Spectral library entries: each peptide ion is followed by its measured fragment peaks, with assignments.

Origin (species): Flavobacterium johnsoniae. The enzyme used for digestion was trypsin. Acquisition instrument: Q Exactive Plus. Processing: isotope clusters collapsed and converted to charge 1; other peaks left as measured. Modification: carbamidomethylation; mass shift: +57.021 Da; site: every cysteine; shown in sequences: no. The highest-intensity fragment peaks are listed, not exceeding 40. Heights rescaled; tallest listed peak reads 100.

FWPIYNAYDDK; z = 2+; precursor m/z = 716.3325
<pre>
110.071 3
120.081 46 F immonium
129.102 7 y1-18
130.086 4 y1-17
132.081 6
136.076 8 Y immonium
138.055 3
147.112 7 y1
159.091 9 W immonium
173.092 4
175.086 49
183.149 29 internal PI-28
187.086 13
211.144 12 internal PI
262.139 9 y2
306.159 35 a2
310.176 4
334.155 22 b2
374.205 4 internal PIY
488.249 5 internal PIYN
540.231 7 y4
559.287 5 internal PIYNA
611.268 7 y5
719.316 4
725.312 10 y6
775.856 4
807.390 4
837.377 8
888.371 51 y7
1001.456 15 y8
1045.491 4
1080.487 4 y9-18
1098.507 100 y9
1194.514 3
1286.633 7
1324.538 7
1405.651 6
1458.712 6
1647.775 9
1679.751 12
</pre>
Est. probability: 99%

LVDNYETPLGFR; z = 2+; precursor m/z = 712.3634
<pre>
119.049 100
120.081 84 F immonium
129.102 11
136.076 23 Y immonium
159.091 18
172.072 18
185.165 57 a2
213.159 11 b2
215.139 9
230.075 17 internal DN
236.566 9
262.118 22
270.013 10
308.142 10
341.157 10
371.930 9
545.092 10
589.343 40 y5
672.317 27
690.393 26 y6
785.395 14
819.431 59 y7
887.051 12
982.496 12 y8
983.488 24
1096.529 14 y9
1211.561 63 y10
</pre>
Est. probability: 99%